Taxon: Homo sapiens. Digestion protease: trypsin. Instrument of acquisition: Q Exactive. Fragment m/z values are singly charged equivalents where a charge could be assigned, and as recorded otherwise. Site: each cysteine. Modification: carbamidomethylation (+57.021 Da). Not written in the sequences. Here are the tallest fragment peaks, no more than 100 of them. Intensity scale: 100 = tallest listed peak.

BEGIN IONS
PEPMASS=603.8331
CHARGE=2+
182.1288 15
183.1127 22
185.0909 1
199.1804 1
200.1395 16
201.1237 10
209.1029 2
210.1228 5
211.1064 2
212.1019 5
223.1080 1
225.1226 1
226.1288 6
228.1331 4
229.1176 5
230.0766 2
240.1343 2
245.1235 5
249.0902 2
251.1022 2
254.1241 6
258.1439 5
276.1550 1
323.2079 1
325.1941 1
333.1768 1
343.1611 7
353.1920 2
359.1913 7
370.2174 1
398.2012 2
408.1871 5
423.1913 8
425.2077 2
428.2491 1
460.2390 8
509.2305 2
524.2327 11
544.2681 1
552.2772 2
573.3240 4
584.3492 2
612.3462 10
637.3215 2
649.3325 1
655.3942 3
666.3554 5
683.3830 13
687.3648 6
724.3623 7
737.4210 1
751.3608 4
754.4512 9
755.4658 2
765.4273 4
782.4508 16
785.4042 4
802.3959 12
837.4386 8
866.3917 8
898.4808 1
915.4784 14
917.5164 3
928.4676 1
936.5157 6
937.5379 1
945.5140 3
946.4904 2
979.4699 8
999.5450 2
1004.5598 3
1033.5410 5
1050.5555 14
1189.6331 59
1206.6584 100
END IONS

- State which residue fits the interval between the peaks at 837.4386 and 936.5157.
  That is a gap of 99.0771, so it matches valine (V) (residue mass 99.0684).

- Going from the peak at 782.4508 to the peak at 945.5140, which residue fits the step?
  Gap 163.0632: tyrosine (Y), residue mass 163.0633.

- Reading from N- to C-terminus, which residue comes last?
  Residue: arginine (R).

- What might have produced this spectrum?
  1. RNVIEAVYSR, probability 99%

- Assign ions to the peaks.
  1206.6584: p
782.4508: b7
1050.5555: y9
683.3830: b6
612.3462: b5
754.4512: a7
837.4386: y7
724.3623: y6
936.5157: y8
254.1241: b2-NH3
245.1235: y2-NH3
666.3554: b6-NH3
408.1871: y3-NH3
765.4273: b7-NH3
945.5140: b8
917.5164: a8
353.1920: b3-NH3
584.3492: a5
370.2174: b3

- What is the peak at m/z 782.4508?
  m/z 782.4508 is assigned as b7, that is, the first 7 residues (RNVIEAV), charge 1+.

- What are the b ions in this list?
  b3, b5, b6, b7 and b8.